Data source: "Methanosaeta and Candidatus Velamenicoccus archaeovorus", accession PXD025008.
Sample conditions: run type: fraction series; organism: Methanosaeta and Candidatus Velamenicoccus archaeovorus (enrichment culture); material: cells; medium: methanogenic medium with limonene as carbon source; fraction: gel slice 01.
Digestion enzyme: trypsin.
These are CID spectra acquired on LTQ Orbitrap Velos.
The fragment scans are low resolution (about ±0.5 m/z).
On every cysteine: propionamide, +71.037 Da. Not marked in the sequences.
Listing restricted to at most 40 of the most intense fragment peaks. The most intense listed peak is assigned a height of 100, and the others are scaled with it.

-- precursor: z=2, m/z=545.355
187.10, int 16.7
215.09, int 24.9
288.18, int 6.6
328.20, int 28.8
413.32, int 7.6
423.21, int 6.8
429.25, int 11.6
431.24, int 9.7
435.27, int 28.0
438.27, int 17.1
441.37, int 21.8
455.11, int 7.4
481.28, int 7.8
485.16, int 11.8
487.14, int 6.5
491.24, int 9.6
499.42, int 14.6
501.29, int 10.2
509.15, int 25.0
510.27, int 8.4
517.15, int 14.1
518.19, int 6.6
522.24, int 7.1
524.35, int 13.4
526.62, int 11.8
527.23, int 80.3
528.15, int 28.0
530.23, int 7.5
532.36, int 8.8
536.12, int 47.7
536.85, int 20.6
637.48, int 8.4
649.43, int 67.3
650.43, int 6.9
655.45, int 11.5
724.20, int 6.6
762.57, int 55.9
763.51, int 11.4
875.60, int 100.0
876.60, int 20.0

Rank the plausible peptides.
{"TLLLTLFLR": 0.99}

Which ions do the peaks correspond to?
187.10 -> a2, 215.09 -> b2, 288.18 -> y2, 328.20 -> b3, 413.32 -> a4, 423.21 -> b4-H2O, 435.27 -> y3, 438.27 -> y7++, 441.37 -> b4, 524.35 -> b5-H2O, 536.12 -> precursor-H2O++, 637.48 -> b6-H2O, 649.43 -> y5, 650.43 -> y5 isotope, 655.45 -> b6, 762.57 -> y6, 763.51 -> y6 isotope, 875.60 -> y7, 876.60 -> y7 isotope